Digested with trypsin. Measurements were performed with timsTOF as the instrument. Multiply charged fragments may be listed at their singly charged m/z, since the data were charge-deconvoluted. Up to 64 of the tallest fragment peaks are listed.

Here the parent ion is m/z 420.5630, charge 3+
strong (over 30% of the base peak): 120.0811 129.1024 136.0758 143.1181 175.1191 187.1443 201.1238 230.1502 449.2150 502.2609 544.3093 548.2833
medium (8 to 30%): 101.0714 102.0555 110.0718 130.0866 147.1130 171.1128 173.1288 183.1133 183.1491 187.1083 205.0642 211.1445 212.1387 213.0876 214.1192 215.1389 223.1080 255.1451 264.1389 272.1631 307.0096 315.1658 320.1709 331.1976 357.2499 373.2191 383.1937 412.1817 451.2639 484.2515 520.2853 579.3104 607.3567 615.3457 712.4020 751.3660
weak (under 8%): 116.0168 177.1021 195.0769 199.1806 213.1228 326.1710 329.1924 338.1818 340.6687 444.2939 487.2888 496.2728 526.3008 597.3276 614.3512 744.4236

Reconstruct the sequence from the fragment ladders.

The 3+ precursor ion, m/z 420.5630, has neutral mass 1258.667 Da.

y ladder from the C-terminus, baseline water + proton = 19.018:
y1 175.1191: +156.1013 = R
y3 373.2191: +198.1000 = a mass that would fit P + T
y4 502.2609: +129.0418 = E
y5 615.3457: +113.0848 = L/I
y6 712.4020: +97.0563 = P
Going from the last y ion to the whole peptide (MH+): 547.27 = unidentified residues

b fragments, read from the N-terminus, starting with one proton (1.007):
b2 320.1709: +319.1636 = a mass that would fit R + Y
b3 449.2150: +129.0441 = E
b4 548.2833: +99.0683 = V

What the steps support is (319.1636 Da)EVPLE(198.1000 Da)R; they leave the rest open. Mass does not tell L from I, so L stands for either.

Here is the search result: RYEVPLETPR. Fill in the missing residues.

RY accounts for the 319.1636 gap (calc. 319.164).
TP accounts for the 198.1000 gap (calc. 198.100).
Its calculated mass is 1258.667 Da, and the precursor gives 1258.667.

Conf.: 99%
Labelled peaks: 175.1191: y(1) +R, 373.2191: y(3) +TP, 502.2609: y(4) +E, 615.3457: y(5) +L, 712.4020: y(6) +P, 320.1709: b(2) +RY, 449.2150: b(3) +E, 548.2833: b(4) +V, 255.1451: y(2)-NH3, 484.2515: y(4)-H2O, 520.2853: a(4), 326.1710: EVP internal, 102.0555: E immonium, 136.0758: Y immonium